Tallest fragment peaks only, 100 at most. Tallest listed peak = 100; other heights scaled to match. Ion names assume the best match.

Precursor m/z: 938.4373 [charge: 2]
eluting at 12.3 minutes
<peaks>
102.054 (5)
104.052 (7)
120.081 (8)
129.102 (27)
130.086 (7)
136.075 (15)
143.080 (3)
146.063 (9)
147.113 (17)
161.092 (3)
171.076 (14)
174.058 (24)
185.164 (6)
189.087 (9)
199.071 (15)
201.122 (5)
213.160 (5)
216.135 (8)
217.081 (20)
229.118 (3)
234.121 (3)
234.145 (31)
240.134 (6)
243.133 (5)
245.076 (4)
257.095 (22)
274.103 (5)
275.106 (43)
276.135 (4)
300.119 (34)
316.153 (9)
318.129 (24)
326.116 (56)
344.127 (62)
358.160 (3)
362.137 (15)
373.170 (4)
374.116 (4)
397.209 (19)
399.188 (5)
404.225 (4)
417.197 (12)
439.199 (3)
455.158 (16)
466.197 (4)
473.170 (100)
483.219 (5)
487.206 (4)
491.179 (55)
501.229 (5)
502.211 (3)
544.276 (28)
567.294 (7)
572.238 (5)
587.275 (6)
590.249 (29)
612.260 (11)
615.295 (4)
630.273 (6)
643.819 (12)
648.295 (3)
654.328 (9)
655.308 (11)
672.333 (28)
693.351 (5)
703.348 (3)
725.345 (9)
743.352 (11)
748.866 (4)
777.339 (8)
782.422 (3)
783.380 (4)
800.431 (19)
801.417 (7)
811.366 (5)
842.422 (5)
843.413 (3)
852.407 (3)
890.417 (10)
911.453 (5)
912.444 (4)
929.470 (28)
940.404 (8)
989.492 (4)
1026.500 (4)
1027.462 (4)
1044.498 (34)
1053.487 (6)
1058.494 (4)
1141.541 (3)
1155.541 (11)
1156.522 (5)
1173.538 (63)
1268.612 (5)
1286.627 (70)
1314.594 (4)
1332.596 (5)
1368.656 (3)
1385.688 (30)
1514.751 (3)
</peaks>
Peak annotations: 147.113: y1 | 234.145: y2 | 397.209: y3 | 544.276: y4 | 672.333: y5 | 800.431: y6 | 929.470: y7 | 1044.498: y8 | 1173.538: y9 | 587.275: y9^2 | 1286.627: y10 | 643.819: y10^2 | 1385.688: y11 | 693.351: y11^2 | 174.058: b1 | 275.106: b2 | 362.137: b3 | 491.179: b4 | 590.249: b5 | 1332.596: b11 | 129.102: y1-H2O | 130.086: y1-NH3 | 216.135: y2-H2O | 654.328: y5-H2O | 655.308: y5-NH3 | 782.422: y6-H2O | 911.453: y7-H2O | 912.444: y7-NH3 | 1027.462: y8-NH3 | 1155.541: y9-H2O | 1156.522: y9-NH3 | 1268.612: y10-H2O | 1368.656: y11-NH3 | 748.866: y12-H2O^2 | 257.095: b2-H2O | 344.127: b3-H2O | 473.170: b4-H2O | 572.238: b5-H2O | 1314.594: b11-H2O | 146.063: a1 | 161.092: int. TS-CO | 171.076: int. TS-H2O | 185.164: int. VI-CO | 189.087: int. TS | 199.071: int. SE-H2O | 201.122: int. EV-CO | 213.160: int. VI | 217.081: int. SE | 229.118: int. EV | 243.133: int. IE | 245.076: int. ED | 276.135: int. QF | 300.119: int. TSE-H2O | 318.129: int. TSE | 358.160: int. IED | 373.170: int. DEK | 374.116: int. EDE | 417.197: int. TSEV | 439.199: int. QFY | 487.206: int. IEDE | 501.229: int. DEKQ | 502.211: int. EDEK | 567.294: int. KQFY | 102.054: Imm-E | 104.052: Imm-M | 120.081: Imm-F | 136.075: Imm-Y
Leading candidate: (ac)-MTSEVIEDEKQFYSK
Certainty: confident, 99%
Runners-up: none close
Chemical formula: C82H126N18O30S
Bonds covered: 14 of 14

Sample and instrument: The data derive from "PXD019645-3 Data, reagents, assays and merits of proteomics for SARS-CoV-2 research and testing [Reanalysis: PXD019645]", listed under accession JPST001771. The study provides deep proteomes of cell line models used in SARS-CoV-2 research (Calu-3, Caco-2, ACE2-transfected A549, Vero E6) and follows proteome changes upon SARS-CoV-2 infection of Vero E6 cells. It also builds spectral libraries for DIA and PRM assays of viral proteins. Recorded for this sample: material: cells. Digestion: trypsin. Acquisition instrument: Orbitrap Fusion Lumos.